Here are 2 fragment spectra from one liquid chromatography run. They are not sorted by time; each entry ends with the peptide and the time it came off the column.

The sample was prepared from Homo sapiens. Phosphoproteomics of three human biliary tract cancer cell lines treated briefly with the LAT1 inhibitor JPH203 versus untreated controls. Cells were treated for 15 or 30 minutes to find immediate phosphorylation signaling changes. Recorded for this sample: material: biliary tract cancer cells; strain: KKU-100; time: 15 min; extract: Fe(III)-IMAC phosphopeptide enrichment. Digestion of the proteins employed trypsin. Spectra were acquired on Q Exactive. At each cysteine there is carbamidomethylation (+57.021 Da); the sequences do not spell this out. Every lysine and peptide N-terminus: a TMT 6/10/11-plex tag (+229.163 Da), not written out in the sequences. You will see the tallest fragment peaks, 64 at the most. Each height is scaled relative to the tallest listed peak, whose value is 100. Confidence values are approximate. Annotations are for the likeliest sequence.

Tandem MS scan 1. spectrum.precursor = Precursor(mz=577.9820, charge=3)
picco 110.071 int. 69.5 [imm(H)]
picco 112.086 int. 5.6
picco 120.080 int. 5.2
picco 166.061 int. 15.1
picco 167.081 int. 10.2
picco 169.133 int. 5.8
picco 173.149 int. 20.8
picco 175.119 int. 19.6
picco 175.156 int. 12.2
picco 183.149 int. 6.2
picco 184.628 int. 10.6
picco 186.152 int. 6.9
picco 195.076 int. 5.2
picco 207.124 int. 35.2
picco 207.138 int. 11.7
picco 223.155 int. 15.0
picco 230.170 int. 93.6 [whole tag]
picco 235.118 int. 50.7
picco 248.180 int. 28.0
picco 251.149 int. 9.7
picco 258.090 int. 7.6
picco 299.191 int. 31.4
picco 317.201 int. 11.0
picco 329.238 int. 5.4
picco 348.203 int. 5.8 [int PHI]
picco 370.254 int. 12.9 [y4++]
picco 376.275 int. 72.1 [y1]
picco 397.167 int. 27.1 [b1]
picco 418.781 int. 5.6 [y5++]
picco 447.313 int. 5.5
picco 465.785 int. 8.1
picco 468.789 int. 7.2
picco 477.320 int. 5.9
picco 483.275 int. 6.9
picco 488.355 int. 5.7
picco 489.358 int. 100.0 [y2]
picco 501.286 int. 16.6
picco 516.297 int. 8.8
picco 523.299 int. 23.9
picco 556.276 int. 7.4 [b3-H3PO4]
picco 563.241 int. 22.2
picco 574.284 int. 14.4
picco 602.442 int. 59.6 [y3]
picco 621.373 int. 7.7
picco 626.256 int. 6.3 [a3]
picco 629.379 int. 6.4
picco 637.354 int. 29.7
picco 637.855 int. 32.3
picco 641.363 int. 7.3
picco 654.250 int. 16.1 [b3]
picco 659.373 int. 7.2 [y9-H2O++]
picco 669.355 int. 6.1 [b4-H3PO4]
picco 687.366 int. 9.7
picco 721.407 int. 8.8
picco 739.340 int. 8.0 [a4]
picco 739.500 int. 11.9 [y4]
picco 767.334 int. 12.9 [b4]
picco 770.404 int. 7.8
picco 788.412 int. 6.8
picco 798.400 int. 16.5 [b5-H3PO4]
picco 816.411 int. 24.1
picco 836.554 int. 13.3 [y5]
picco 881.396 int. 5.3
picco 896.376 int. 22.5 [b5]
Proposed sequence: S[+79.9663]PCLEPHILK
Confidence: 0.99
RT (min): 68.4

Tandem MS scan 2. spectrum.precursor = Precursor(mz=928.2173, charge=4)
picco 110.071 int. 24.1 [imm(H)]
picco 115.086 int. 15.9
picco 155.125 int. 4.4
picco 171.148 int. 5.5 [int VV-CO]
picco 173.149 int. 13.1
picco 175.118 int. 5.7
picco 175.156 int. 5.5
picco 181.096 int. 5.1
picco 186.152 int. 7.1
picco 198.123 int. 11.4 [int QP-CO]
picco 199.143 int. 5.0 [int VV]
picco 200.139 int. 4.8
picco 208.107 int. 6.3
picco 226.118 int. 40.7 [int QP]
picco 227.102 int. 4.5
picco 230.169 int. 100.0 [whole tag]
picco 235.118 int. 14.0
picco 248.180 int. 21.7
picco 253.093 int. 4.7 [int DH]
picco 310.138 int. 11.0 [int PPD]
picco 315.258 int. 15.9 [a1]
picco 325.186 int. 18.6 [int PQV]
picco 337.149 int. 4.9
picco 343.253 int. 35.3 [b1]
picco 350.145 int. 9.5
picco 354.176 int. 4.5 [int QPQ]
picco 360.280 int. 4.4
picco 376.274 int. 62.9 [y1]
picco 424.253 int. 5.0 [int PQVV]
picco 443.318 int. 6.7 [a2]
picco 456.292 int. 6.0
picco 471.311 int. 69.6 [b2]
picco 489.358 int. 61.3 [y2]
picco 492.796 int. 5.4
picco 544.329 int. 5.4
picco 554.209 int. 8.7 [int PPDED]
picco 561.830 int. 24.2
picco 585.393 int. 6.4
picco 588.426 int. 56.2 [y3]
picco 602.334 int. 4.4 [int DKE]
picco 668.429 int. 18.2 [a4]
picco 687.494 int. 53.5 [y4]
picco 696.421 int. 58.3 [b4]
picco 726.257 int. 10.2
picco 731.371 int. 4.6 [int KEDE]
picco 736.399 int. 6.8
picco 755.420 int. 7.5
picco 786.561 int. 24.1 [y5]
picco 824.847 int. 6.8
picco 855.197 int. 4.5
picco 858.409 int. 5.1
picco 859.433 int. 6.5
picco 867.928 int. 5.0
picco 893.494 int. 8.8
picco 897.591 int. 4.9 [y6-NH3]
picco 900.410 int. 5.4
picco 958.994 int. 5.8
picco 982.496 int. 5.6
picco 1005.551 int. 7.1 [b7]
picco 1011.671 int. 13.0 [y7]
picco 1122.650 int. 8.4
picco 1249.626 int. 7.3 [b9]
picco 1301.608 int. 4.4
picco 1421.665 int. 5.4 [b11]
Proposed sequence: IQPQPPDEDGDHS[+79.9663]DKEDEQPQVVVLK
Confidence: 0.99
RT (min): 71.4